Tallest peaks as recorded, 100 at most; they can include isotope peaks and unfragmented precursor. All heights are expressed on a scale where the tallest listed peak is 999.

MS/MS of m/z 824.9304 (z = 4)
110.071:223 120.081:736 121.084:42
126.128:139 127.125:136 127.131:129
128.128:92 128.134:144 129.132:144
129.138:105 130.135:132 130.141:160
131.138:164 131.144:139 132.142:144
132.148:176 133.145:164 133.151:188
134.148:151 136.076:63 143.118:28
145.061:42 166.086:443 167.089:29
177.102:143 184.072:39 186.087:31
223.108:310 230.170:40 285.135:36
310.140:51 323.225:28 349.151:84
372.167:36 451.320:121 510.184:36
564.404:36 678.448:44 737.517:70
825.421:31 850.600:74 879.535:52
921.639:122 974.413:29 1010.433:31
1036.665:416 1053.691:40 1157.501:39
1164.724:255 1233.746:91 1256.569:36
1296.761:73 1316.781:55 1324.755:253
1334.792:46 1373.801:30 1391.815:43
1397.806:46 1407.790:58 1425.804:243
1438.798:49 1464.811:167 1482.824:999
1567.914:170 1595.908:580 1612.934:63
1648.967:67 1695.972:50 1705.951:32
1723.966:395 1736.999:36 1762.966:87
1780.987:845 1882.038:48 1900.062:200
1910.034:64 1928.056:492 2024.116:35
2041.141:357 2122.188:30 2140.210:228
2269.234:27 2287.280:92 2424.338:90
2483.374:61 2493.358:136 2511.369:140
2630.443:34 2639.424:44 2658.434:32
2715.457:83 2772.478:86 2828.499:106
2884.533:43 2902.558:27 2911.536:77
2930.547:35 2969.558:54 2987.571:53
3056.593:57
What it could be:
#1 (tmtpro)-K(tmtpro)LADQC(cam)TGLQGFLVFHSFGGGTGSGF (secure)
Modified residues: a TMTpro tag on the N-terminus, a TMTpro tag on K1 and carbamidomethylation on C6
Calculated mass: 3295.6945 Da
Precursor mass error: -0.6 ppm
Intensity explained: 88%
Bond coverage: 24 of 25
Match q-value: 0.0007
Precursor neutral mass: 3295.692 Da
Order not shown by the fragments: G21-T22
Fragment assignments:
  1482.824 b8
  1780.987 b11
  120.081 imm(F)
  1595.908 b9
  1928.056 b12
  166.086 y1
  1036.665 b4
  1723.966 b10
  2041.141 b13
  223.108 y2
  1164.724 b5
  1324.755 b6
  1425.804 b7
  2140.210 b14
  110.071 imm(H)
  1900.062 a12
  133.151 reporter ion
  132.148 reporter ion
  1567.914 a9
  1464.811 b8-18
  131.138 reporter ion
  133.145 reporter ion
  130.141 reporter ion
  134.148 reporter ion
  128.134 reporter ion
  132.142 reporter ion
  129.132 reporter ion
  2511.369 b17
  131.144 reporter ion
  126.128 reporter ion
  127.125 reporter ion
  2493.358 b17-18
  130.135 reporter ion
  127.131 reporter ion
  921.639 b3
  129.138 reporter ion
  2287.280 b15
  128.128 reporter ion
  2424.338 b16
  1762.966 b11-18
  2772.478 b20
  349.151 y4-18
  2715.457 b19
  850.600 b2
  1296.761 a6
  737.517 b1
  1910.034 b12-18
  2483.374 a17
  1407.790 b7-18
  3056.593 b24-18
  2969.558 b23-18
  2987.571 b23
  310.140 y3
  1695.972 a10
  1397.806 a7
  145.061 GS internal
  121.084 imm(F)+i
  1157.501 y12
  285.135 FH internal
  372.167 FHS internal
  1256.569 y13
  2024.116 b13-17
  2930.547 b22
  2630.443 a18
  1705.951 b10-18
  2658.434 b18
  186.087 QG internal
  1010.433 y11
  2122.188 b14-18
  167.089 y1+i
  2902.558 a22

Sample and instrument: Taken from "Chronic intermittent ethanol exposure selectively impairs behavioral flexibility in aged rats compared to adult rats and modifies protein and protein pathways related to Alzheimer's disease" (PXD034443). Sampled organism(s): Rattus norvegicus. The sample: material: hippocampus; time: young adult (8 weeks old at start); tmt mix: ethanol gavage and water gavage rats; fraction: 19. The proteins underwent trypsin digestion. Measurements were performed with Q Exactive HF as the instrument.